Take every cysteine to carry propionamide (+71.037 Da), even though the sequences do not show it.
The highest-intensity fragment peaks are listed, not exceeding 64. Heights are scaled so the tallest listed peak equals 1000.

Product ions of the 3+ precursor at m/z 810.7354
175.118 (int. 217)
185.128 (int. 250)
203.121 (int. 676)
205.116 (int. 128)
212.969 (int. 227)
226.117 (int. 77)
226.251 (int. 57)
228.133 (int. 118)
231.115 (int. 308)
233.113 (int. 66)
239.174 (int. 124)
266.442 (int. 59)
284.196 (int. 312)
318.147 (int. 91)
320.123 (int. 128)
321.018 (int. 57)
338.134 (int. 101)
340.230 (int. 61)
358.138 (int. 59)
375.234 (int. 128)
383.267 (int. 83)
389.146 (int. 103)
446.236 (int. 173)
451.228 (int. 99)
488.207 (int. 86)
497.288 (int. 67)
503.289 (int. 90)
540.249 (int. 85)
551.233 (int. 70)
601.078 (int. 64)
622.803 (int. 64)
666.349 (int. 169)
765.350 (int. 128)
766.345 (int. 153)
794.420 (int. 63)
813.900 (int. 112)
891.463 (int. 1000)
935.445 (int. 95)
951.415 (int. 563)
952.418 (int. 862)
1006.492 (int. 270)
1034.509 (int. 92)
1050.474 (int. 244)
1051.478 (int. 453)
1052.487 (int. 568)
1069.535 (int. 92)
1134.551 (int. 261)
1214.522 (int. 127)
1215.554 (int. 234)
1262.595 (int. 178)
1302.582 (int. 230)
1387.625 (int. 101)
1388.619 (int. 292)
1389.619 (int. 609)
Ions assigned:
- 891.46: y7
- 1052.49: b10-NH3
- 284.20: b3
- 1006.49: y8
- 1134.55: y9
- 185.13: b2
- 175.12: y1
- 1262.60: y10
- 446.24: y7(2+)
- 666.35: y5
- 375.23: y3
- 1069.54: b10
- 503.29: y4
- 383.27: b4
- 622.80: y10-H2O(2+)
- 794.42: y6
Candidates: {"ALVVNQDNSQVQQDPQYQSLR": "almost certain"}
Elemental formula: C102H164N32O37
Explained intensity: 35%
Backbone bonds with an ion: 13 of 20
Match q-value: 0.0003
Species: Bos taurus
Likely interfering peptide: MVSSYVGENAEFER (2+, m/z 809.36): b2 231.12, b3 318.15, y3 451.23, y6 765.35, y8 951.42, y9 1050.47

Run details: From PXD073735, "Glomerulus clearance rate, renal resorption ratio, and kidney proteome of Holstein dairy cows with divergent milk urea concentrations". Source species: Bos taurus. Recorded for this sample: strain: German Holstein; material: kidney cortex and medulla; medium: total mixed ration, 15% crude protein. Cleavage enzyme: trypsin. Acquisition was done on Q Exactive HF.